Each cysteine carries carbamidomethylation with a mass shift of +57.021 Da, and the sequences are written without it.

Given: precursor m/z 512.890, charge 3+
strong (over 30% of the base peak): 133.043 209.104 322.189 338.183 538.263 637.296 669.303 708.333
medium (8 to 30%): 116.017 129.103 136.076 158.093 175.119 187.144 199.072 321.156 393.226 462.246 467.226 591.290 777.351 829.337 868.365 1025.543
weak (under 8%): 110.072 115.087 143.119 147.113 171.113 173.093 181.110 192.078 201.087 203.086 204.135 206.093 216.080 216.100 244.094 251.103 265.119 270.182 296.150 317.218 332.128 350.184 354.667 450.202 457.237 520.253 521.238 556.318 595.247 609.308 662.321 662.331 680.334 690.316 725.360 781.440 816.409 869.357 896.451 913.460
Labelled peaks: 538.26 y4 | 669.30 y5 | 338.18 y2 | 133.04 imm(C(cam)) | 209.10 b2 | 637.30 b6 | 322.19 b3 | 708.33 b7 | 467.23 y3 | 175.12 y1 | 829.34 y6 | 393.23 b4 | 321.16 y2-NH3 | 868.37 b8 | 136.08 imm(Y) | 158.09 y1-NH3 | 110.07 imm(H) | 680.33 a7 | 520.25 y4-H2O | 203.09 internal-MA | 201.09 internal-EA | 173.09 internal-EA-CO | 450.20 y3-NH3 | 332.13 internal-MAE | 354.67 b7 2+ | 521.24 y4-NH3 | 181.11 a2 | 690.32 b7-H2O
Putative peptide: AHIAS[Formyl]EACMAEYR - 0.60
Neutral mass: 1535.648 Da

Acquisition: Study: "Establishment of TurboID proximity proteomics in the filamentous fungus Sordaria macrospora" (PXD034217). The sample originates from Sordaria macrospora. Conditions of this sample: material: mycelium; medium: Sordaria Westergaard's medium with 50 nM biotin and 40 mg/L arginine; time: 4 days growth; treatment: biotin boost 10 µM, 30 min; extract: biotin affinity purification (Strep-Tactin). Digestion: trypsin. Acquired on Q Exactive HF. Charge deconvolution was applied to those fragments whose charge was readable.